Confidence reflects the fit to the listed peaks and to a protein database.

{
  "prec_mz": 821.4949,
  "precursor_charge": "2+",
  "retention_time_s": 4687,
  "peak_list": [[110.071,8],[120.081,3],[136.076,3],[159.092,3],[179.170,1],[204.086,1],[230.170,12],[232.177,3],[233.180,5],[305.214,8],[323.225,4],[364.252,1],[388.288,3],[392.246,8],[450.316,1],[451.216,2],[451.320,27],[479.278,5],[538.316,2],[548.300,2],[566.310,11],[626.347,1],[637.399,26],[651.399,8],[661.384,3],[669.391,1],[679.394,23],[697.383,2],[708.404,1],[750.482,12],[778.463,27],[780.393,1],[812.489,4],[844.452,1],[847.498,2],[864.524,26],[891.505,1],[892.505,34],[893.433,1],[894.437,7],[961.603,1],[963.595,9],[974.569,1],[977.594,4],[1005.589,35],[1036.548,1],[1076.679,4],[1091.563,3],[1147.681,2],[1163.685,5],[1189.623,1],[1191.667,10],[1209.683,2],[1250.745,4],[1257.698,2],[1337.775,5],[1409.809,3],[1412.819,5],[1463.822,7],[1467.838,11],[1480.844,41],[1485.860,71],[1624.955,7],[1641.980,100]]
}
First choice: [+304.2071]-SSSLVNLWK[+304.2071]
How sure: confident
Runners-up: -
Precursor mass error: +0.3 ppm | Bonds covered: 8 of 8 | From protein: Metabotropic glutamate receptor 5 (Grm5, P31424) | Protein's organism: Rattus norvegicus | Residues the ladder does not order: none
Explained peaks: {"159.092": "immonium W", "305.214": "whole tag", "364.252": "a1", "392.246": "b1", "451.320": "y1", "479.278": "b2", "538.316": "a3", "548.300": "b3-H2O", "566.310": "b3", "637.399": "y2", "651.399": "a4", "661.384": "b4-H2O", "679.394": "b4", "750.482": "y3", "778.463": "b5", "812.489": "p-H2O^2+", "847.498": "y4-NH3", "864.524": "y4", "892.505": "b6", "963.595": "y5", "977.594": "a7", "1005.589": "b7", "1076.679": "y6", "1191.667": "b8", "1250.745": "y8", "1641.980": "p"}

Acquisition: Species: Rattus norvegicus. Experimental condition: material: hippocampus; time: young adult (8 weeks old at start); tmt mix: ethanol gavage and water gavage rats; fraction: 20. Cleavage enzyme: trypsin. What were the spectra measured on? Q Exactive HF.